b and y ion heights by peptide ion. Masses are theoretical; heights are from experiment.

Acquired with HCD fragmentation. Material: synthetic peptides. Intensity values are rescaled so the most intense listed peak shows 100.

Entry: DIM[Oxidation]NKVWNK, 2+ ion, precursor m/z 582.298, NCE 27
147.1128 35 y1
229.1183 32 b2
261.1557 53 y2
376.1537 23 b3
447.2350 56 y3
452.2233 3 b7^2
468.2420 100 y7^2
490.1966 7 b4
509.2448 4 b8^2
524.7841 63 y8^2
546.3035 38 y4
618.2916 13 b5
674.3984 13 y5
717.3600 52 b6
788.4413 47 y6
903.4393 35 b7
935.4767 49 y7
1017.4822 18 b8

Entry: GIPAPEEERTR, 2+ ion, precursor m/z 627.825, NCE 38
171.1128 3 b2
175.1190 8 y1
268.1656 6 b3
276.1666 4 y2
345.6801 5 y5^2
432.2677 6 y3
458.7278 58 y7^2
494.2463 16 y8^2
542.7727 100 y9^2
561.3104 4 y4
599.3148 1 y10^2
690.3529 4 y5
819.3955 2 y6
916.4483 21 y7
987.4854 7 y8
1084.5382 10 y9

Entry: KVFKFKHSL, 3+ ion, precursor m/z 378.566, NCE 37
110.0706 100 immonium H
132.1019 50 y1
219.1339 15 y2
228.1707 4 b2
356.1928 85 y3
375.2391 7 b3
380.2292 8 y6^2
453.7634 5 y7^2
484.2878 20 y4
631.3562 25 y5
650.4025 3 b5
759.4512 17 y6
906.5196 5 y7

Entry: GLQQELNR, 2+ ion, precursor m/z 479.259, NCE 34
171.1128 32 b2
175.1190 26 y1
289.1619 40 y2
299.1714 10 b3
402.2459 53 y3
531.2885 73 y4
659.3471 100 y5
787.4057 69 y6

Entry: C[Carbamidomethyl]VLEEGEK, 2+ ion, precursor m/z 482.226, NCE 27
147.1128 4 y1
260.1064 31 b2
276.1554 1 y2
333.1768 8 y3
352.6767 3 y6^2
373.1904 4 b3
402.2109 1 y7^2
462.2195 11 y4
502.2330 1 b4
591.2620 22 y5
631.2756 1 b5
688.2971 1 b6
704.3461 100 y6
803.4146 7 y7
817.3397 1 b7

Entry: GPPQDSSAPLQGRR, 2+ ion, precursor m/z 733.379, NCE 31
155.0815 16 b2
175.1190 16 y1
252.1343 3 b3
380.1928 4 b4
486.2727 100 y9^2
495.2198 16 b5
516.3001 2 y4
543.7861 2 y10^2
656.3419 18 y12^2
669.2839 3 b7
704.8682 7 y13^2
726.4370 6 y6
740.3210 5 b8
797.4741 5 y7
884.5061 2 y8
971.5381 17 y9
1086.5651 4 y10
1214.6237 2 y11
1291.6389 8 b13
1311.6764 8 y12

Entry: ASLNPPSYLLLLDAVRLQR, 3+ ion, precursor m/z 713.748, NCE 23
159.0764 3 b2
175.1190 1 y1
272.1605 3 b3
386.2034 20 b4
483.2562 2 b5
598.8773 1 y10^2
655.4194 1 y11^2
780.4670 1 y13^2
828.9934 12 y14^2
877.5198 100 y15^2
934.5413 26 y16^2
991.0833 3 y17^2
1196.7473 1 y10

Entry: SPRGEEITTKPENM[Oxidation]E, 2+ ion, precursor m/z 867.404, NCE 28
295.0958 4 y2
341.1932 5 b3
409.1388 12 y3
527.2573 4 b5
598.8171 3 b11^2
635.2341 100 y5
656.2998 7 b6
663.3384 5 b12^2
720.3599 8 b13^2
763.3291 9 y6
769.3839 14 b7
775.3618 5 y13^2
793.8776 12 b14^2
864.3768 5 y7
870.4316 9 b8
965.4244 6 y8
971.4792 13 b9
1078.5085 3 y9
1099.5742 99 b10
1207.5511 1 y10
1325.6696 8 b12
1393.6151 1 y12
1439.7125 2 b13

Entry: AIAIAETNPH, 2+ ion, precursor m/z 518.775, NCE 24
156.0768 4 y1
185.1284 84 b2
253.1295 20 y2
256.1656 98 b3
299.1350 1 y5^2
334.6536 3 y6^2
367.1725 7 y3
369.2496 26 b4
391.1956 11 y7^2
426.7141 23 y8^2
440.2867 9 b5
468.2201 16 y4
483.2562 2 y9^2
569.3293 3 b6
597.2627 30 y5
668.2998 100 y6
670.3770 1 b7
781.3839 30 y7
784.4199 1 b8
852.4210 59 y8
965.5051 1 y9

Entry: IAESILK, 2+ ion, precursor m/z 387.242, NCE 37
147.1128 66 y1
185.1284 26 b2
260.1969 100 y2
314.1711 2 b3
373.2809 12 y3
401.2031 18 b4
460.3130 28 y4
514.2871 2 b5
589.3555 13 y5
660.3926 36 y6

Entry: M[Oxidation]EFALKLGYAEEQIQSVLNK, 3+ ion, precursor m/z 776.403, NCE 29
147.1128 36 y1
261.1557 61 y2
277.0853 75 b2
374.2398 64 y3
424.1537 69 b3
473.3082 19 y4
495.1908 30 b4
560.3402 72 y5
570.7916 12 b10^2
608.2748 36 b5
635.3128 22 b11^2
688.3988 100 y6
699.8341 23 b12^2
736.3698 11 b6
739.8779 9 y13^2
763.8634 24 b13^2
801.4828 81 y7
820.4055 13 b14^2
860.4674 17 y15^2
906.4753 16 b8
929.5414 43 y8
1026.0623 42 y18^2
1058.5841 38 y9
1069.5387 15 b9
1140.5758 18 b10
1187.6266 17 y10
1258.6637 18 y11
1269.6184 16 b11
1478.7485 11 y13
1591.8326 10 y14

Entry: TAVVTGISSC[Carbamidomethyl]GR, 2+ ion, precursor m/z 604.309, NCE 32
173.0921 46 b2
175.1190 2 y1
232.1404 1 y2
272.1605 56 b3
371.2289 9 b4
392.1711 2 y3
419.1978 2 y8^2
472.2766 3 b5
479.2031 10 y4
529.2980 2 b6
566.2351 35 y5
679.3192 13 y6
736.3406 60 y7
837.3883 100 y8
936.4567 57 y9
1035.5251 12 y10

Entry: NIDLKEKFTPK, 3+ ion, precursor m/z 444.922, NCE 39
147.1128 28 y1
228.1343 4 b2
244.1656 100 y2
345.2133 20 y3
439.2607 19 y7^2
492.2816 11 y4
495.8028 15 y8^2
553.3162 14 y9^2
620.3766 11 y5
713.3828 10 b6
749.4192 29 y6
877.5142 13 y7
990.5983 3 y8

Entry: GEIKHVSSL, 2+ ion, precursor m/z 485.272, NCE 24
110.0706 1 immonium H
132.1019 18 y1
187.0713 39 b2
219.1339 83 y2
283.1583 1 b5^2
300.1554 11 b3
306.1660 35 y3
332.6925 12 b6^2
335.6978 3 y6^2
376.2085 61 b7^2
392.2398 100 y7^2
405.2344 7 y4
419.7245 85 b8^2
428.2504 4 b4
456.7611 10 y8^2
542.2933 21 y5
565.3093 19 b5
664.3777 77 b6
670.3882 50 y6
751.4097 64 b7
783.4723 40 y7
838.4418 13 b8